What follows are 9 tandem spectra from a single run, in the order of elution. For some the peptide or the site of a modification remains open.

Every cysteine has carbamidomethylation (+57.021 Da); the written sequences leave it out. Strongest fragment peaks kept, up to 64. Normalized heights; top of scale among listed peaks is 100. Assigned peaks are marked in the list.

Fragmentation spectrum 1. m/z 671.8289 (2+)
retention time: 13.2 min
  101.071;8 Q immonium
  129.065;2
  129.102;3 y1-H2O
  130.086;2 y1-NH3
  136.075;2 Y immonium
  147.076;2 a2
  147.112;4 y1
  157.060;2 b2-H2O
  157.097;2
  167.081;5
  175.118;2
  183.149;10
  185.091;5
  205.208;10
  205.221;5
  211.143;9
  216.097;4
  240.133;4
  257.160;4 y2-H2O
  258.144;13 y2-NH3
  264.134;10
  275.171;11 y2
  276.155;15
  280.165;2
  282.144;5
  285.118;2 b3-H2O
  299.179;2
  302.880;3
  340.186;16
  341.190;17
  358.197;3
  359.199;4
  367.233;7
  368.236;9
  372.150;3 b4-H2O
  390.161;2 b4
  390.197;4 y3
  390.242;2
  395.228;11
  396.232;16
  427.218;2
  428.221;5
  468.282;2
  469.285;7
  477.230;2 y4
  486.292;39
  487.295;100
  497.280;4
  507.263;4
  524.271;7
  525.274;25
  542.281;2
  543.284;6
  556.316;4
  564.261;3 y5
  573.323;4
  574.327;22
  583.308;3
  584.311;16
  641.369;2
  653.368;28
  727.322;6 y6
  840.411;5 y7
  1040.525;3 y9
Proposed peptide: SSQSLLYSSN(+0.98)QK (85%)
Chemical formula: C56H91N15O23
Theoretical neutral mass: 1341.6412 Da
Error: +1.5 ppm

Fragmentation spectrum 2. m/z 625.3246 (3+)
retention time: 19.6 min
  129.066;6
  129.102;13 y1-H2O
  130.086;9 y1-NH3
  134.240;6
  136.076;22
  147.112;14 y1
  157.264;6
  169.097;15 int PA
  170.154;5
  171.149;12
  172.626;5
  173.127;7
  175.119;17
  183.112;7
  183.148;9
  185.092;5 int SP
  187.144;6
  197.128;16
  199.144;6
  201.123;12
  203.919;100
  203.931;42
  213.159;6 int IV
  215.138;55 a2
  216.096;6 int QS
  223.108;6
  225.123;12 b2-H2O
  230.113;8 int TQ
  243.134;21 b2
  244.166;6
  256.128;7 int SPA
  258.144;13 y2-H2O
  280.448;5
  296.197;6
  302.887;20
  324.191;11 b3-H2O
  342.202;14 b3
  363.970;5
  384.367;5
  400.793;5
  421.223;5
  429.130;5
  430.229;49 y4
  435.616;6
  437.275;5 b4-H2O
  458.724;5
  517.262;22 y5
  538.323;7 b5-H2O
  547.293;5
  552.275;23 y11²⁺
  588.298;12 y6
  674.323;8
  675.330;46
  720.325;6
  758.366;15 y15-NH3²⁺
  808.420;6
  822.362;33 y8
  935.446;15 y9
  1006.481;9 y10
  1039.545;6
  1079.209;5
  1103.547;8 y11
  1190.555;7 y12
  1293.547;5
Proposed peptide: EIVLTQSPALM(+31.99)AASPGEK (90%)
Chemical formula: C80H136N20O29S
Theoretical neutral mass: 1872.9503 Da
Error: +0.9 ppm
Protein match: Immunoglobulin kappa variable 4-53 (Igkv4-53, A0A0G2JFC6)
Residues: 23-40
Taxon: Mus musculus

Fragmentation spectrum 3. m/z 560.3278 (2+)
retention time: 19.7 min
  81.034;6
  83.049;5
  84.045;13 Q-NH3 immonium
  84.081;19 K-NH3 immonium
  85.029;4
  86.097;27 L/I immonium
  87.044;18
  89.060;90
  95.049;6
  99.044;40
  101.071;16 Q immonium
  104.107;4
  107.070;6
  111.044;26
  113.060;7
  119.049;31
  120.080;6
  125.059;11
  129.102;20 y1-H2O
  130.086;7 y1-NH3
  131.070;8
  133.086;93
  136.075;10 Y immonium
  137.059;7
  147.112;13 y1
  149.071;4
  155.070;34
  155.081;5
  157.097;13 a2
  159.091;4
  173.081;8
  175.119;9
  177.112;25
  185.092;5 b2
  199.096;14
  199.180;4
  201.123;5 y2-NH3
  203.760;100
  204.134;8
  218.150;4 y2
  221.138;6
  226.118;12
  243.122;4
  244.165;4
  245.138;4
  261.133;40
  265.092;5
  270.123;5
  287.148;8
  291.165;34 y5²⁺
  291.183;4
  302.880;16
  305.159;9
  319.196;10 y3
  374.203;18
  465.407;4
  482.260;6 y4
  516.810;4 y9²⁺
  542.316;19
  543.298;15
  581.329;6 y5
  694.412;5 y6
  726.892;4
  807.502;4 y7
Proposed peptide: SPQLLVYTAK (40%)

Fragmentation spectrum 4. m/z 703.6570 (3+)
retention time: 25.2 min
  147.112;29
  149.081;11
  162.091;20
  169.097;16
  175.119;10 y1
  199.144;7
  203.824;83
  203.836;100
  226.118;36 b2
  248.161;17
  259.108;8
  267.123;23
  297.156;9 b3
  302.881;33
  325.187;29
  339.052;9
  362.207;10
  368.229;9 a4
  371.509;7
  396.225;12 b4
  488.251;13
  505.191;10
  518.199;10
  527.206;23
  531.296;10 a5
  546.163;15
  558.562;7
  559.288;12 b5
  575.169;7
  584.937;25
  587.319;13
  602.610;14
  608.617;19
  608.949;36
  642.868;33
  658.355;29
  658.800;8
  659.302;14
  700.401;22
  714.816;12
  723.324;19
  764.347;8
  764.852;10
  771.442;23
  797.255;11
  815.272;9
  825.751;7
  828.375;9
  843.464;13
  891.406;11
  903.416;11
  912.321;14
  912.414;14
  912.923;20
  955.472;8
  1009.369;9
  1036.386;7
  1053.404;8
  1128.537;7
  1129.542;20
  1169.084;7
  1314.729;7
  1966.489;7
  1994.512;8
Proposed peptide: QPAVYNPTEWREDMESR selected as M+1 (35%)

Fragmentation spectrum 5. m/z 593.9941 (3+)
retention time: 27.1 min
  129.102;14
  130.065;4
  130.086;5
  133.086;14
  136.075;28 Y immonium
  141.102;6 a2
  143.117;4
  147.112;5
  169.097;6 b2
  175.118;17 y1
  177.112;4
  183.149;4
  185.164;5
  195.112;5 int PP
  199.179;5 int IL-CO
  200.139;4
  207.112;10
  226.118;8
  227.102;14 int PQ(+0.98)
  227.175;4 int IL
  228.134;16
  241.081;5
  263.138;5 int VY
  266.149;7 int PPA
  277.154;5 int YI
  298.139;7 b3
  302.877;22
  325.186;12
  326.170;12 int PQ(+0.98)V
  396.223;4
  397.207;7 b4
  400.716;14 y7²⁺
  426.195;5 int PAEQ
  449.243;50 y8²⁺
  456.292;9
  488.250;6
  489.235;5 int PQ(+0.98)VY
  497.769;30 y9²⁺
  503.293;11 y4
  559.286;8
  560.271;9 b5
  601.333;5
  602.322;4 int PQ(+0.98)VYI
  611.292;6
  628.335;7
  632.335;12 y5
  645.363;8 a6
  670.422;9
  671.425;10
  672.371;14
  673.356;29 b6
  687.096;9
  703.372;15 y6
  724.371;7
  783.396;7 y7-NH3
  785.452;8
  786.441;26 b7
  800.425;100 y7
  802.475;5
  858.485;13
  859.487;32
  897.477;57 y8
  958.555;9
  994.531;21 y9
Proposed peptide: APQ(+0.98)VYILPPPAEQLSR (95%)
Chemical formula: C82H130N20O24
Theoretical neutral mass: 1778.9567 Da
Error: +2.1 ppm

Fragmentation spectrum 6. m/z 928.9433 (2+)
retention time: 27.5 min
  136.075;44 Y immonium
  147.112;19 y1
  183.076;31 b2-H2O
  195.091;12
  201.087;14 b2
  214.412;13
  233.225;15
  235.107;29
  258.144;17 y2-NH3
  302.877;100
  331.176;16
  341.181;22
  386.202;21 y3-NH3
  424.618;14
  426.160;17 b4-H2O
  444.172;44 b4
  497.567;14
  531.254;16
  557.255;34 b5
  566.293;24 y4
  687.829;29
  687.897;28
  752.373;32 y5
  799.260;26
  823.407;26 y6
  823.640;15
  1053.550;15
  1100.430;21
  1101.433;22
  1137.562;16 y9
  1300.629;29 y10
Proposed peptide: (+42.01)-ASENIYSNLAWYQQK (85%)
Chemical formula: C84H121N21O27
Theoretical neutral mass: 1855.8741 Da
Error: -1.1 ppm

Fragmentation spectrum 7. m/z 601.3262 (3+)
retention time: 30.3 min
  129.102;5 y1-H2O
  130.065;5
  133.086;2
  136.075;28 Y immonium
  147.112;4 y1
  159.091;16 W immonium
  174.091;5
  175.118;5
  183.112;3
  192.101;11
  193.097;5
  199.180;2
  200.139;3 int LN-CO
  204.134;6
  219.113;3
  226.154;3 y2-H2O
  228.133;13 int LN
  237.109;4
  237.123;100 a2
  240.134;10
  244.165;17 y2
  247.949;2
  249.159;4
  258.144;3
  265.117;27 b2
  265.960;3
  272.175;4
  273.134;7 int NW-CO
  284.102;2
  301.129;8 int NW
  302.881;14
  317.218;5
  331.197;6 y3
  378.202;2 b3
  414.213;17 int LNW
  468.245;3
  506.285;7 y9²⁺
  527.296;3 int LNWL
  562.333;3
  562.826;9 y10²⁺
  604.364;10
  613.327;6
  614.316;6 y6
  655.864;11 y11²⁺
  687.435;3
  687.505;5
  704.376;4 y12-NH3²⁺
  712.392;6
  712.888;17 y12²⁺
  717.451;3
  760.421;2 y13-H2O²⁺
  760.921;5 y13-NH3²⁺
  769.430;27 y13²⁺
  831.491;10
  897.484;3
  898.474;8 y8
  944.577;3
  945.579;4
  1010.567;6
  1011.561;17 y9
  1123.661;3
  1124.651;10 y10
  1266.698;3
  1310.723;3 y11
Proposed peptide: TYLNWLLQRPGQ(+0.98)SPK (80%) or TYLNWLLQ(+0.98)RPGQSPK (15%)

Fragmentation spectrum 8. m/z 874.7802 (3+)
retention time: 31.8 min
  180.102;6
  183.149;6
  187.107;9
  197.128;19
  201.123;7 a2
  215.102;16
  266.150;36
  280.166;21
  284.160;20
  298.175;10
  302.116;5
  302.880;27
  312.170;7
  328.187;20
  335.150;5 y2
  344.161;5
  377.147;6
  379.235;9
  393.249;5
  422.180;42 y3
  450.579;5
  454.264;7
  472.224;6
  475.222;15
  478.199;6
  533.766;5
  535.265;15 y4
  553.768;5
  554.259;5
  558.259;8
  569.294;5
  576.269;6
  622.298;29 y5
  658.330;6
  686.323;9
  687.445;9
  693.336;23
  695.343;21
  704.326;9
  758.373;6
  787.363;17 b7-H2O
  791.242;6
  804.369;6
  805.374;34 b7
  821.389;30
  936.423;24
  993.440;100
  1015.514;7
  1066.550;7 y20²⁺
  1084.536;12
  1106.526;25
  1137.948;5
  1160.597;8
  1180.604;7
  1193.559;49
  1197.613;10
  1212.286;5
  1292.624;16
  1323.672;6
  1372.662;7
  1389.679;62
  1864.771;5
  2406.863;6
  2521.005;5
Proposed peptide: DIIM(+15.99)TQSPATLSVTPGDRVSLSCR selected as M+2 (90%)
Chemical formula: C108H186N32O39S2
Theoretical neutral mass: 2619.2996 Da
Protein match: Anti-HIV-1 reverse transcriptase single-chain variable (Igkv5-39, Q65ZI1)
Residues: 2-25
Taxon: Mus musculus

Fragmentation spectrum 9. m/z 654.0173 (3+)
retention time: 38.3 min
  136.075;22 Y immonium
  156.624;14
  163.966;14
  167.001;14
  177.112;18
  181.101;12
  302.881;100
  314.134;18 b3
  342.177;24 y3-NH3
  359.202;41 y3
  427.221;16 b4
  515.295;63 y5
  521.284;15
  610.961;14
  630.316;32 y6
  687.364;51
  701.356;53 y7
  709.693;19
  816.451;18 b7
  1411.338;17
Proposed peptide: SPQ(+0.98)LLIYAATSLADGVPSR (85%)
Chemical formula: C87H142N22O29
Theoretical neutral mass: 1959.0313 Da
Error: -0.6 ppm
Protein match: Immunoglobulin kappa variable 12-98 (Igkv12-98, A0A0G2JGF9)
Residues: 63-81
Taxon: Mus musculus

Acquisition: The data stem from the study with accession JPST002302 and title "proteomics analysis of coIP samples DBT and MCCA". Species sampled: Mus musculus. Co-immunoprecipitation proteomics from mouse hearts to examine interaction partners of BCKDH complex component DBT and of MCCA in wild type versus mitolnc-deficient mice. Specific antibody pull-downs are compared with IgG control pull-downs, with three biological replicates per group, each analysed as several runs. The protease used was trypsin. The instrument was Q Exactive, and the fragmentation method was HCD.